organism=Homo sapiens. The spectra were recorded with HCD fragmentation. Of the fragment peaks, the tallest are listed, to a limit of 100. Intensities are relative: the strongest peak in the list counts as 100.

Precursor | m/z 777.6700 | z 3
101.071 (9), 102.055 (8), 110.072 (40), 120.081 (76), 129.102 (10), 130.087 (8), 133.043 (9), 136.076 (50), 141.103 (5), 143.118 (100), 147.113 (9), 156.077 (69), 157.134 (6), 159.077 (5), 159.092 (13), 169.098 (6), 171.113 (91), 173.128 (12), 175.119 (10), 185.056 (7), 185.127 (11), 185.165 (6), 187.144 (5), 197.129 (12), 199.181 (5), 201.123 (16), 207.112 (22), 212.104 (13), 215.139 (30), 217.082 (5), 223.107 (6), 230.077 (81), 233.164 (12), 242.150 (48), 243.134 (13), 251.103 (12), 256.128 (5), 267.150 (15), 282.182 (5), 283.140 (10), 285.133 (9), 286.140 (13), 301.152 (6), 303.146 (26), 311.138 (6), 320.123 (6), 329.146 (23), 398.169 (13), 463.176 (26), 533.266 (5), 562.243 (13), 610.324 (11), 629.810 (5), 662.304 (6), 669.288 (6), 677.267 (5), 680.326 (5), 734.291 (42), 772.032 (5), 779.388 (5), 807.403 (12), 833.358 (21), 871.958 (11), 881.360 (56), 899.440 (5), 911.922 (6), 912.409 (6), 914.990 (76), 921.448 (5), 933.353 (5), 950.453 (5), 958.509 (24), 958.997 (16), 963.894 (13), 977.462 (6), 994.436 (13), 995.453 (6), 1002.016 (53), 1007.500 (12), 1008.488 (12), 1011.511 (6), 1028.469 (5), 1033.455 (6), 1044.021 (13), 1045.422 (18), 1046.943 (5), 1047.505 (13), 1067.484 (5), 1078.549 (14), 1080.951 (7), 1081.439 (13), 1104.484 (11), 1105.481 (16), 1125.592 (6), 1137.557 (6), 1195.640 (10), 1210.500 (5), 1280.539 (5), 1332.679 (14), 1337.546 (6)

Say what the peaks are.
156.077 [y(1)], 303.146 [y(2)], 463.176 [y(3)], 562.243 [y(4)], 677.267 [y(5)], 734.291 [y(6)], 881.360 [y(7)], 994.436 [y(8)], 963.894 [y(15)++], 1045.422 [y(16)++], 1080.951 [y(17)++], 171.113 [b(2)], 242.150 [b(3)], 1337.546 [b(11)], 669.288 [b(11)++], 285.133 [y(2)-H2O], 1104.484 [y(9)-H2O], 1105.481 [y(9)-NH3], 143.118 [a(2)], 157.134 [int(LA-CO)], 185.127 [int(LA)], 320.123 [int(FGD)], 101.071 [immonium Q], 102.055 [immonium E], 110.072 [immonium H], 120.081 [immonium F], 133.043 [immonium C(cam)], 136.076 [immonium Y]

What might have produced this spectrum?
1) GLAYC[+57.0215]ETHYNQLFGDVC[+57.0215]FH (high, 99%)

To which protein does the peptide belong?
LIM and senescent cell antigen-like-containing domain protein 1 (LIMS1, P48059), residues 236 to 254.

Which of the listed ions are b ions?
b2, b3 and b11.

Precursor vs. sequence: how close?
Taking 777.6701 as the calculated m/z, the error equals -0.1 ppm.

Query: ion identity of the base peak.
m/z 143.118: a(2), the first 2 residues (GL), charge 1+, minus CO.